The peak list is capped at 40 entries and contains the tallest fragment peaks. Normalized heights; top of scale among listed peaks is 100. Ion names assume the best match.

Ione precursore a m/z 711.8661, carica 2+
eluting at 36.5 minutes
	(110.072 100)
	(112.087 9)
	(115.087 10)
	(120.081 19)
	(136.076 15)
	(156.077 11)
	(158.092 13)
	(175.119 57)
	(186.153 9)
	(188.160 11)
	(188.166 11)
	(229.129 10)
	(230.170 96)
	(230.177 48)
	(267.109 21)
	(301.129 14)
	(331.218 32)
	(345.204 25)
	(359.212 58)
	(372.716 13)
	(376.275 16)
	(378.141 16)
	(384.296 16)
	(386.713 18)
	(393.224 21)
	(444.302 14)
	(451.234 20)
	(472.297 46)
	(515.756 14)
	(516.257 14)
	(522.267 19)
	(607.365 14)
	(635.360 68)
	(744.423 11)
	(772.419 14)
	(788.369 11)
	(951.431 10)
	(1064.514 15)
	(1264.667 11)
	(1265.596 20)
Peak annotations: [(175.119, "y1"), (393.224, "y3"), (522.267, "y4"), (788.369, "y6"), (951.431, "y7"), (1064.514, "y8"), (359.212, "b1"), (472.297, "b2"), (635.360, "b3"), (772.419, "b4"), (386.713, "b4^2+"), (451.234, "b5^2+"), (515.756, "b6^2+"), (158.092, "y1-NH3"), (229.129, "y2-NH3"), (331.218, "a1"), (444.302, "a2"), (607.365, "a3"), (744.423, "a4"), (267.109, "int HE"), (301.129, "int YH"), (110.072, "Imm-H"), (112.087, "Imm-R-NH3"), (120.081, "Imm-F"), (136.076, "Imm-Y"), (230.170, "cleaved tag"), (516.257, "b6^2+ isotope")]
Candidates:
1) (tmt)-ELYHEEFAR (confidence 99%)
Formula: C62[13C]4H96N15[15N]O19 | Share of listed intensity explained: 78% | Backbone bonds with an ion: 7 of 8 | Measured neutral mass: 1421.718 Da

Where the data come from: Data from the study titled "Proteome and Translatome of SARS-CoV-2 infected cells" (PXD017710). Organism: Homo sapiens. Conditions of this sample: run type: fraction series; material: cells; fraction: 2. The enzyme used for digestion was trypsin. The spectra come from Q Exactive HF, and fragmentation was by HCD.